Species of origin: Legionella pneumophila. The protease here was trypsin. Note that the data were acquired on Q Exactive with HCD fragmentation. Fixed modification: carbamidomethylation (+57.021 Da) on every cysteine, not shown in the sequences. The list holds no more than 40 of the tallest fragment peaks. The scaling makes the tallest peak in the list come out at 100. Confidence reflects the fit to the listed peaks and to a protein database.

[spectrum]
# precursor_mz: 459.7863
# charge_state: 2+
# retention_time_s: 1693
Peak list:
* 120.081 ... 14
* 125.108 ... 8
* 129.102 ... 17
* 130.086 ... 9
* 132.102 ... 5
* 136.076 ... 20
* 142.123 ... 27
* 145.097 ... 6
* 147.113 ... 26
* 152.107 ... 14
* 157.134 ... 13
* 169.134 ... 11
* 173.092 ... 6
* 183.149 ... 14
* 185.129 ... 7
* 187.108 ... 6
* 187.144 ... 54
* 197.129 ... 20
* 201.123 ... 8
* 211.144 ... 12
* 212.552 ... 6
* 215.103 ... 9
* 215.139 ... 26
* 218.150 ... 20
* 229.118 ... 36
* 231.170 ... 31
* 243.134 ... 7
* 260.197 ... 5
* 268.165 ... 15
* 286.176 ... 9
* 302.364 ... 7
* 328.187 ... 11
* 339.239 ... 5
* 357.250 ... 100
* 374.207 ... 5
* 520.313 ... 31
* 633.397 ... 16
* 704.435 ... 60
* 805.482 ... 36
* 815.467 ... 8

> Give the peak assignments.
y1-H2O: 129.10
y1-NH3: 130.09
imm. Y: 136.08
internal TA-CO: 145.10
y1: 147.11
internal AL-CO: 157.13
internal TA: 173.09
internal PI-CO: 183.15
internal AL: 185.13
a2: 187.14
b2-H2O: 197.13
internal PI: 211.14
b2: 215.14
y2: 260.20
b3-H2O: 268.17
b3: 286.18
y3-H2O: 339.24
y3: 357.25
internal LYP: 374.21
y4: 520.31
y5: 633.40
y6: 704.44
y7: 805.48

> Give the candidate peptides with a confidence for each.
LTALYPIK - 99%